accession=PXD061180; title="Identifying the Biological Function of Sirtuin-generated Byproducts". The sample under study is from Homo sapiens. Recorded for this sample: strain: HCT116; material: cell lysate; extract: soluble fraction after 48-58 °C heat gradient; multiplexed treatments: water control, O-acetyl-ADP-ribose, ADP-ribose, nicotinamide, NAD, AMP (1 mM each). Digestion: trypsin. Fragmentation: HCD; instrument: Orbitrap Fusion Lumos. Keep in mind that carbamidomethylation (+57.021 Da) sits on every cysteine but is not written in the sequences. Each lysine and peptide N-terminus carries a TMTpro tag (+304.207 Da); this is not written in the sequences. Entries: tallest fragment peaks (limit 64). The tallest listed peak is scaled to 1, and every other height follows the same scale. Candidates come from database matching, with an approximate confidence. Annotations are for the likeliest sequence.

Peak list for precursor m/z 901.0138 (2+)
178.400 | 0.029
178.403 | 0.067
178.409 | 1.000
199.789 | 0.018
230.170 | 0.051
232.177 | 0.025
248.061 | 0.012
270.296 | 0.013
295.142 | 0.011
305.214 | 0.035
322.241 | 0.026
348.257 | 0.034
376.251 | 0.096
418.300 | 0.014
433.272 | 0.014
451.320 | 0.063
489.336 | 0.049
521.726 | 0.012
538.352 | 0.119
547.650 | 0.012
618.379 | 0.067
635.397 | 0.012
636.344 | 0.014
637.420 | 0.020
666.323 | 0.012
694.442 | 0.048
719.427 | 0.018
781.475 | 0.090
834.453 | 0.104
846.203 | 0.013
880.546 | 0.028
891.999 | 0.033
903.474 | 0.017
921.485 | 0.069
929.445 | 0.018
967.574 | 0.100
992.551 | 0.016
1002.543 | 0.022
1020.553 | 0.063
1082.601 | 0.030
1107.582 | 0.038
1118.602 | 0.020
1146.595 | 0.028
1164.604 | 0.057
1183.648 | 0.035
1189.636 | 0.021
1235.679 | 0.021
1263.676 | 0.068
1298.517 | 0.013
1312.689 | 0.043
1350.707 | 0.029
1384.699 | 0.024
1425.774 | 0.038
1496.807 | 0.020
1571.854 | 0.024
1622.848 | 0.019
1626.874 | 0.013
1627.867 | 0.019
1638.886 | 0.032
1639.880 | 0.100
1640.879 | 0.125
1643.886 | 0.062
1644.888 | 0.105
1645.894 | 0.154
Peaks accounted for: 451.320 -> y1 +K, 538.352 -> y2 +S, 637.420 -> y3 +V, 694.442 -> y4 +G, 781.475 -> y5 +S, 880.546 -> y6 +V, 967.574 -> y7 +S, 1082.601 -> y8 +D, 1183.648 -> y9 +T, 1312.689 -> y10 +E, 1425.774 -> y11 +L, 376.251 -> b1 +A, 489.336 -> b2 +L, 618.379 -> b3 +E, 719.427 -> b4 +T, 834.453 -> b5 +D, 921.485 -> b6 +S, 1020.553 -> b7 +V, 1107.582 -> b8 +S, 1164.604 -> b9 +G, 1263.676 -> b10 +V, 1350.707 -> b11 +S, 903.474 -> b6-H2O, 1002.543 -> b7-H2O, 1146.595 -> b9-H2O, 348.257 -> a1, 1235.679 -> a10, 305.214 -> cleaved tag
Candidate: ALETDSVSGVSK, probability 99%
Mods: only the fixed ones | Formula: C65[13C]14H135N15[15N]4O27 | Explained intensity: 40% | Backbone bonds with an ion: 11 of 11 | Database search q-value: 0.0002 | From protein: Polycomb protein SUZ12 (SUZ12, Q15022) | Taxon: Homo sapiens